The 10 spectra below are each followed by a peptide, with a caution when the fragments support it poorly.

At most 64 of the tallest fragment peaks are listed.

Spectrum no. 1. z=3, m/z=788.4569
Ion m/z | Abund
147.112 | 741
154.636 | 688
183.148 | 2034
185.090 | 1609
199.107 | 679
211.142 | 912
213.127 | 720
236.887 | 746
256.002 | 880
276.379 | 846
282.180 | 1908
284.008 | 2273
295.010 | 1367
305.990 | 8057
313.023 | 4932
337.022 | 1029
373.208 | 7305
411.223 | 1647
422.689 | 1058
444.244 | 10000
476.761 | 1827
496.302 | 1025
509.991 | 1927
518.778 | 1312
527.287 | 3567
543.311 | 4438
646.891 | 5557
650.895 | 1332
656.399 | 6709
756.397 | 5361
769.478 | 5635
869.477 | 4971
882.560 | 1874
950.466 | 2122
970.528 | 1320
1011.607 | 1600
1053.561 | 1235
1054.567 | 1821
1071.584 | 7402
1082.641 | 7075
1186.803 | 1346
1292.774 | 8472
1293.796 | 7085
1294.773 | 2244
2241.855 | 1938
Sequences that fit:
#1 VDRNTVALTTPIAELLIVAPEK (99%)
Order not fixed by the main ion series: V1-A7, P11-I12, P20-E21
What each peak is:
y1 147.112
PI-CO internal 183.148
TP internal 199.107
PI internal 211.142
PIA internal 282.180
y3 373.208
PIAE internal 411.223
y4 444.244
b9-H2O^2 476.761
b10-H2O^2 527.287
y5 543.311
y12^2 646.891
y6 656.399
b7 756.397
y7 769.478
b8 869.477
y8 882.560
b9 970.528
y9 1011.607
b10-H2O 1053.561
b10 1071.584
y10 1082.641
y12 1292.774

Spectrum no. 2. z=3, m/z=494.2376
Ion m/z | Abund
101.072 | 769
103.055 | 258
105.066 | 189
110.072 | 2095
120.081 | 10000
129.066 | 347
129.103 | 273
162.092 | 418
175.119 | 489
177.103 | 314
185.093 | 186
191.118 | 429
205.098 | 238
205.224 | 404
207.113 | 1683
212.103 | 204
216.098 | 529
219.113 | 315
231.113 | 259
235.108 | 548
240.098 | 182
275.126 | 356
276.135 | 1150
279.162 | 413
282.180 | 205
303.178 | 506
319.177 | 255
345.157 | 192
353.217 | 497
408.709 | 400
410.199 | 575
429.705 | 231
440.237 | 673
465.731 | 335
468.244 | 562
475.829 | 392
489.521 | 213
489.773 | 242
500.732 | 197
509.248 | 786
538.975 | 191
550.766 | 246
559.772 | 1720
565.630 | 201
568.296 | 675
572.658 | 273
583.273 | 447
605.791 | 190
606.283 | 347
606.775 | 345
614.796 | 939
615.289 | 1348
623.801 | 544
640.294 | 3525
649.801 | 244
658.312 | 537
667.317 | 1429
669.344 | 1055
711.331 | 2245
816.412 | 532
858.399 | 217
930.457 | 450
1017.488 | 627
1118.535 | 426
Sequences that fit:
#1 FSQTSNFTQHQR (99%)
Order not fixed by the main ion series: none
What each peak is:
imm(Q) 101.072
imm(H) 110.072
imm(F) 120.081
y1 175.119
a2 207.113
SQ internal 216.098
b2 235.108
y2 303.178
b3-H2O 345.157
y6^2 408.709
y3 440.237
y7^2 465.731
y8-NH3^2 500.732
y8^2 509.248
y9-H2O^2 550.766
y9^2 559.772
y4 568.296
y10-H2O^2 614.796
y10-NH3^2 615.289
y10^2 623.801
y11-H2O^2 658.312
y11^2 667.317
y5 669.344
y6 816.412
y7 930.457
y8 1017.488
y9 1118.535

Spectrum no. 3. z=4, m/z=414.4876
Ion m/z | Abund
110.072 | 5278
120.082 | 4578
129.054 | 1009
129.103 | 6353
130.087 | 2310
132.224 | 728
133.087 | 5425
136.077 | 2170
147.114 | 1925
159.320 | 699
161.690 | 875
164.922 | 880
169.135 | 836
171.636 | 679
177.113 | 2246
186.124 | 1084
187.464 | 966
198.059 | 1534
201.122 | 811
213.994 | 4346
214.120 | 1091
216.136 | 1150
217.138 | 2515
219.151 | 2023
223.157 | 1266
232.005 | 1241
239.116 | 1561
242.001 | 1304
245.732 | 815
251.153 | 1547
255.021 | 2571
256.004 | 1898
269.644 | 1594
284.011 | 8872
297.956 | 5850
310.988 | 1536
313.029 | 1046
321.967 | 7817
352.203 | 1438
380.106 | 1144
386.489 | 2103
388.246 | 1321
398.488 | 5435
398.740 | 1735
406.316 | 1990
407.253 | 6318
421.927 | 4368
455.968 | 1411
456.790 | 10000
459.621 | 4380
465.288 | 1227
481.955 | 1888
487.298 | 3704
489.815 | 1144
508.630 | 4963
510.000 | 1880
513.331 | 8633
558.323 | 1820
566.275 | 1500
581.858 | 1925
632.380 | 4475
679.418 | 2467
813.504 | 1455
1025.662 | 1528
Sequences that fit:
#1 M[Oxidation]MLTHLVVRPGLGSK (70%)
#2 MM[Oxidation]LTHLVVRPGLGSK (25%)
Same sequence; the site is what is uncertain.
What each peak is, assuming the first:
imm(H) 110.072
y1-H2O 129.103
y1-NH3 130.087
y1 147.114
y2-H2O 216.136
LTH internal 352.203
y11^3 388.246
prec-CH4SO^4 398.488
y8-NH3^2 398.740
y8^2 407.253
y12^3 421.927
y9^2 456.790
y13^3 459.621
LTHL internal 465.288
y10^2 513.331
y6 558.323
y11^2 581.858
y12^2 632.380
y8 813.504
y10 1025.662

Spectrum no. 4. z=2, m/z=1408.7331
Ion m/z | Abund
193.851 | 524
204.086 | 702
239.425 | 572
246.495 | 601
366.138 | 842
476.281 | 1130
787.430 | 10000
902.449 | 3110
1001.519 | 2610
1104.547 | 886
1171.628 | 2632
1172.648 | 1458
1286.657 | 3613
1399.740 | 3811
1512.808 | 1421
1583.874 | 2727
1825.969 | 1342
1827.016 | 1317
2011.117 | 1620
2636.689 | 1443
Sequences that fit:
#1 FESQDTVALLEAILDGIVDPVDSTLR (90%)
Order not fixed by the main ion series: F1-L9, G16-I17, P20-D22, S23-R26
What each peak is:
y4 476.281
y7 787.430
y8 902.449
y9 1001.519
b10 1104.547
y11 1171.628
y12 1286.657
y13 1399.740
y14 1512.808
y15 1583.874
y17 1825.969

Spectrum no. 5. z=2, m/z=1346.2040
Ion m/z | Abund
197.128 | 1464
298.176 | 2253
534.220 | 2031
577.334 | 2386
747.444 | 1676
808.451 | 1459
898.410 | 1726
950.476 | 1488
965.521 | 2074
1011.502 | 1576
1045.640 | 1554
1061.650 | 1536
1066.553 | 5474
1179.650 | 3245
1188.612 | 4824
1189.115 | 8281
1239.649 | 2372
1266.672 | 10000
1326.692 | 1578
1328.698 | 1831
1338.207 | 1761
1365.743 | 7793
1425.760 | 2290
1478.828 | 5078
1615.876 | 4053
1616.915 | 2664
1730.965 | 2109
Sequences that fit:
#1 LTTPTYGDLNHLVSLTMSGITTSLR (90%)
Order not fixed by the main ion series: L1-T3, P4-N10, M17-S18, G19-I20, T21-R25
What each peak is:
b2-H2O 197.128
b3-H2O 298.176
PTYGD internal 534.220
y5 577.334
y7 747.444
y15^2 808.451
y9 965.521
y10 1066.553
y11 1179.650
y22^2 1188.612
y22^2 iso1 1189.115
y12 1266.672
b12 1326.692
y13 1365.743
b13 1425.760
y14 1478.828
y15 1615.876

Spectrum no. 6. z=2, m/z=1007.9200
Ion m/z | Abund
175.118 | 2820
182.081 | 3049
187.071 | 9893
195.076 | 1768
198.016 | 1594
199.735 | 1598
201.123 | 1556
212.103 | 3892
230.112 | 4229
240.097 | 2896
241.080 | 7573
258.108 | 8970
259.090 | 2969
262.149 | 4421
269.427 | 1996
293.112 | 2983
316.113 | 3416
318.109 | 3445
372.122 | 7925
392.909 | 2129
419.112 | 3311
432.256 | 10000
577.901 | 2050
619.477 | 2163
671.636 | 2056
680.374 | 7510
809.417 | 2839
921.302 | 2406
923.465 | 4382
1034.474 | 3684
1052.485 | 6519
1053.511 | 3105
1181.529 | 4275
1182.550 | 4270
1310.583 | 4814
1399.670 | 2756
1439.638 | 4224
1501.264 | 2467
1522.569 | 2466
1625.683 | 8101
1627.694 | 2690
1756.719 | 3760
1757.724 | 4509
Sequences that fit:
#1 QEMGEEEEENETFGLSR with an M+1 precursor (90%)
Order not fixed by the main ion series: Q1-E2, G4-E5, T12-F13, G14-L15
What each peak is:
y1 175.118
GE internal 187.071
LS internal 201.123
a2 230.112
b2-H2O 240.097
b2-NH3 241.080
b2 258.108
EE internal 259.090
y2 262.149
GEE internal 316.113
EMG internal 318.109
b3-NH3 372.122
y4 432.256
y6 680.374
y7 809.417
y8 923.465
y9-H2O 1034.474
y9 1052.485
y10 1181.529
y11 1310.583
y12 1439.638
y14 1625.683
y15 1756.719
y15 iso1 1757.724

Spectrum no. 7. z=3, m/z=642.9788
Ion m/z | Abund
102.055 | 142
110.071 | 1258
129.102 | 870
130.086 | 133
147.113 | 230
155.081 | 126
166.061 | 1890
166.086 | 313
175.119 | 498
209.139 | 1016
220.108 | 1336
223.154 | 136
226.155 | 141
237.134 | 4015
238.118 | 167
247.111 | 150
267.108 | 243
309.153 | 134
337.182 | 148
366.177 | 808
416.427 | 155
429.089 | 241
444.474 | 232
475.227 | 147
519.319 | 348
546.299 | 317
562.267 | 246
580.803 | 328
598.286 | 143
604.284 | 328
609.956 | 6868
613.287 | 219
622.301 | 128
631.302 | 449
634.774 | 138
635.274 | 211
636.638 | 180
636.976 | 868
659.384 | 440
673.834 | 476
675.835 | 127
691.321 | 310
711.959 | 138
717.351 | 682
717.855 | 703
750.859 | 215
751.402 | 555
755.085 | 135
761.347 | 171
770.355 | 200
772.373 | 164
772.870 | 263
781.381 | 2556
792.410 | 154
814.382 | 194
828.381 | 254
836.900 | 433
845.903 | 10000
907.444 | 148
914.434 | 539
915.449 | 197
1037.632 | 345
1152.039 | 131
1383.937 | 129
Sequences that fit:
#1 VHEQSGERESELSAVNR (99%)
Order not fixed by the main ion series: G6-E7, R8-E11, S13-A14, V15-N16
What each peak is:
imm(E) 102.055
imm(H) 110.071
y1 175.119
a2 209.139
b2 237.134
HE internal 267.108
b3 366.177
y5 546.299
y10^2 580.803
y16^3 609.956
b11^2 634.774
b11^2 iso1 635.274
prec-H2O^3 636.976
y6 659.384
y12^2 673.834
b12^2 691.321
y13^2 717.351
y13^2 iso1 717.855
b14-H2O^2 761.347
b14^2 770.355
y14-H2O^2 772.373
y14-NH3^2 772.870
y14^2 781.381
y15-H2O^2 836.900
y15^2 845.903
y16^2 914.434

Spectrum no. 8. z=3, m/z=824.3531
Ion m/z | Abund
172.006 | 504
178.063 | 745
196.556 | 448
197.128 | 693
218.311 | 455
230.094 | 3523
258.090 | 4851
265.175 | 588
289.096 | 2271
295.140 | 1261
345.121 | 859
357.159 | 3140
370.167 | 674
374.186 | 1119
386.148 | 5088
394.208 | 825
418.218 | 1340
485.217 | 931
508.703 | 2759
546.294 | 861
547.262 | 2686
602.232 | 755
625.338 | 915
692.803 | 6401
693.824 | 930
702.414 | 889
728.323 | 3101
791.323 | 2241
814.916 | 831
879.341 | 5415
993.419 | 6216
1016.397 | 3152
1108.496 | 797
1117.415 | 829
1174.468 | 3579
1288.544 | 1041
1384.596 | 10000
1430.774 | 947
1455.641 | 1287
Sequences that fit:
#1 VPC[Carbamidomethyl]QPC[Carbamidomethyl]SWAPLGTHGC[Carbamidomethyl]DEWGR with an M+1 precursor (90%)
Order not fixed by the main ion series: V1-P2, P5-W8, P10-L11, G12-T13, G15-D17, W19-R21
What each peak is:
b2 197.128
PC[Carbamidomethyl]-CO internal 230.094
PC[Carbamidomethyl] internal 258.090
C[Carbamidomethyl]Q internal 289.096
PC[Carbamidomethyl]S internal 345.121
b3 357.159
PC[Carbamidomethyl]Q internal 386.148
y3 418.218
b4 485.217
y8^2 508.703
y4 547.262
y12^2 692.803
y13^2 728.323
y7 879.341
y17^2 993.419
y8 1016.397
y10 1174.468
y12 1384.596
y13 1455.641

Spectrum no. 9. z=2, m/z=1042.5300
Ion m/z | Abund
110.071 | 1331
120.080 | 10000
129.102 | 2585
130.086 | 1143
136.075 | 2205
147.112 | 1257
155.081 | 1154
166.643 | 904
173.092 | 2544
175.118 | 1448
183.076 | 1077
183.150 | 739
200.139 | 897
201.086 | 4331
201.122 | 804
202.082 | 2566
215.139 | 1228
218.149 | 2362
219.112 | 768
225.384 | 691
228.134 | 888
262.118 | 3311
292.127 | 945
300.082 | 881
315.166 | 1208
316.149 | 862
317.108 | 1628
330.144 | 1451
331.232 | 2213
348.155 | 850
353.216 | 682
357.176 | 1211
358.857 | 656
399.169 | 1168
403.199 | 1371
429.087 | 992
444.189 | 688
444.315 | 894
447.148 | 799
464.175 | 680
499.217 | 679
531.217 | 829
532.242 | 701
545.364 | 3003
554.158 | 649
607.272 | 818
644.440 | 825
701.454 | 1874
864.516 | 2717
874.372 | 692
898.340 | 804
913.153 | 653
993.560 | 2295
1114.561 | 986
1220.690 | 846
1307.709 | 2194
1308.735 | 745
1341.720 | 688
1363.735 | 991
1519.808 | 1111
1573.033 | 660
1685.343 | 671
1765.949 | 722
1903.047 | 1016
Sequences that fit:
#1 EAFNSDLSNIEYGVTILAK (99%)
Order not fixed by the main ion series: E1-A2, N4-L7, N9-I10, G13-V14
What each peak is:
imm(F) 120.080
y1-H2O 129.102
y1-NH3 130.086
imm(Y) 136.075
y1 147.112
a2 173.092
b2-H2O 183.076
y2-H2O 200.139
b2 201.086
y2-NH3 201.122
NS internal 202.082
TI internal 215.139
y2 218.149
AF internal 219.112
NI internal 228.134
FN internal 262.118
LSN internal 315.166
SDL internal 316.149
NSD internal 317.108
b3-H2O 330.144
y3 331.232
b3 348.155
NIE internal 357.176
b4-H2O 444.189
y4 444.315
FNSD internal 464.175
b5-H2O 531.217
y5 545.364
y7 701.454
y8 864.516
y9 993.560
y11 1220.690
y12 1307.709

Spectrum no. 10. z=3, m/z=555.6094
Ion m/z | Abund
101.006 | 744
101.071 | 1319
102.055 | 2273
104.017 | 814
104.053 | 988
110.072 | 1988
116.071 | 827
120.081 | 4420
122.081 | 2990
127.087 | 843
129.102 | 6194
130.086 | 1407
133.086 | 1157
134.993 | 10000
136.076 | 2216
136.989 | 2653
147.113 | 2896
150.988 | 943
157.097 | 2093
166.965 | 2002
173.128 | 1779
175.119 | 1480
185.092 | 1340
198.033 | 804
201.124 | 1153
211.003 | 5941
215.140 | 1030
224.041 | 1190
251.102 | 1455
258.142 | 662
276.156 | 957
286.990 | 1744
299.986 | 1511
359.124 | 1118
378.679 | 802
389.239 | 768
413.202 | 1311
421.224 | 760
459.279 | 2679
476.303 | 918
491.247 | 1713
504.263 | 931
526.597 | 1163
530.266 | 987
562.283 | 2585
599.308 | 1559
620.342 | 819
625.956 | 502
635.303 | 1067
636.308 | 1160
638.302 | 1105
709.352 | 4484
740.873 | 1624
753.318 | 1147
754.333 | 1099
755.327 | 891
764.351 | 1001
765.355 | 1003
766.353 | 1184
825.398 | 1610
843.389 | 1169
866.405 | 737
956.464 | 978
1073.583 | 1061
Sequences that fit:
#1 SPGDTAKDALFASQEK (90%)
Order not fixed by the main ion series: G3-A9, S13-Q14
What each peak is:
imm(Q) 101.071
imm(E) 102.055
imm(F) 120.081
y1-H2O 129.102
y1-NH3 130.086
y1 147.113
a2 157.097
b2 185.092
y2-H2O 258.142
y2 276.156
y4 491.247
y15^3 526.597
y5 562.283
y6 709.352
y14^2 740.873
b8-H2O 754.333
b8-NH3 755.327
b9 843.389
b10 956.464

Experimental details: The sample was obtained from Homo sapiens. The proteins underwent trypsin digestion. The data were collected using HCD fragmentation.